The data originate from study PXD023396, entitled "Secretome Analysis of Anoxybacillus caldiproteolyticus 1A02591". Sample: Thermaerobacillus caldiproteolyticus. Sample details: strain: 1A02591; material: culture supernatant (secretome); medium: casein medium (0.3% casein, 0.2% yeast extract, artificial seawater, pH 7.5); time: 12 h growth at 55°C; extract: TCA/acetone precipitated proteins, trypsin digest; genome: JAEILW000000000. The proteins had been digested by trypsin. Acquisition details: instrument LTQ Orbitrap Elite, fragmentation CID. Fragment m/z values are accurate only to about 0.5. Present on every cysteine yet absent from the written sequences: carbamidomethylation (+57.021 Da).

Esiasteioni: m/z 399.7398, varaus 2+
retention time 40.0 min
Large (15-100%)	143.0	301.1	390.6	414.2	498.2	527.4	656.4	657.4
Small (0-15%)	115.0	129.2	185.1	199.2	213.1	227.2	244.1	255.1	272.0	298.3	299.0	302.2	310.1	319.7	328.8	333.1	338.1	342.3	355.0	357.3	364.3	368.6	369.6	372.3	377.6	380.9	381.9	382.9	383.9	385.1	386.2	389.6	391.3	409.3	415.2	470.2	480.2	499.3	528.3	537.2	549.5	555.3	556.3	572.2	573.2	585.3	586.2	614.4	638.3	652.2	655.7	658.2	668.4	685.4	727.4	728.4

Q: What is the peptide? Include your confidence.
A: {"AAELIGPK": "near certain"}

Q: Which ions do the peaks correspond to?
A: a_2 = 115.0; b_2 = 143.0; b_3 = 272.0; y_3 = 301.1; y_6++ = 328.8; y_7++ = 364.3; b_4 = 385.1; b_4 isotope = 386.2; precursor-H2O++ = 390.6; y_4 = 414.2; y_4 isotope = 415.2; a_5 = 470.2; b_5 = 498.2; b_5 isotope = 499.3; y_5 = 527.4; y_5 isotope = 528.3; b_6 = 555.3; b_6 isotope = 556.3; y_6-H2O = 638.3; y_6 = 656.4; y_6 isotope = 657.4; y_7 = 727.4; y_7 isotope = 728.4

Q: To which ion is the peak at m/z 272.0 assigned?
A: m/z 272.0 corresponds to b_3, i.e. the first 3 residues (AAE), charge 1+.

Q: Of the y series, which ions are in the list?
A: y3, y4, y5, y6 and y7.